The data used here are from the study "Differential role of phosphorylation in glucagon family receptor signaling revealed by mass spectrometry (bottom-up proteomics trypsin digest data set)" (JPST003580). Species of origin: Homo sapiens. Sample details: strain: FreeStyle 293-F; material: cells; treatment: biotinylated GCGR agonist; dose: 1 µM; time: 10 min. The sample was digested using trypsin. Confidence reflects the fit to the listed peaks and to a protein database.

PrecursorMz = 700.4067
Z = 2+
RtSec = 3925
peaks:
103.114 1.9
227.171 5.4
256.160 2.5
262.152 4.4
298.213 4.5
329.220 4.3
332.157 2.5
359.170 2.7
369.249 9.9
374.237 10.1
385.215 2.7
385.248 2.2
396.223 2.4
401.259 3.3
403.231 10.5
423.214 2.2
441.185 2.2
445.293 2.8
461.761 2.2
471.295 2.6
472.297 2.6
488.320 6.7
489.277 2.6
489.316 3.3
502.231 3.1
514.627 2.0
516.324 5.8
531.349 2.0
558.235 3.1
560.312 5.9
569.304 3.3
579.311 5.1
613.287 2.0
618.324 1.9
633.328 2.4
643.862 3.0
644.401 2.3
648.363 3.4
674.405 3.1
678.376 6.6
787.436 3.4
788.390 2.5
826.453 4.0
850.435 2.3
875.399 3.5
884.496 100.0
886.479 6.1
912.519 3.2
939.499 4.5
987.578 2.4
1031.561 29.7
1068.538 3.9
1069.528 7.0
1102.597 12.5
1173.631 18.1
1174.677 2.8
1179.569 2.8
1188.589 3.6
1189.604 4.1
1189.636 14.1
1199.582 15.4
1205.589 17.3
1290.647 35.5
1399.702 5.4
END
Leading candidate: LLAAFPNLANLSR [firm]
Chemical formula: C64H106N18O17; Precursor mass error: +0.4 ppm; Matched intensity: 49%; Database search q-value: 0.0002; Protein: Kelch domain-containing protein 10 (KLHDC10, Q6PID8); Location: 413-425; Species: Homo sapiens; Precursor neutral mass: 1398.799 Da
Marked peaks: y(2) (262.152), b(3) (298.213), int FPN (359.170), b(4) (369.249), y(7)-H2O^2 (385.215), int PNLA (396.223), int LAAF (403.231), a(5) (488.320), y(4) (489.277), b(5) (516.324), y(5) (560.312), y(12)^2 (643.862), y(7) (787.436), y(8) (884.496), y(9) (1031.561), y(10) (1102.597), y(11) (1173.631)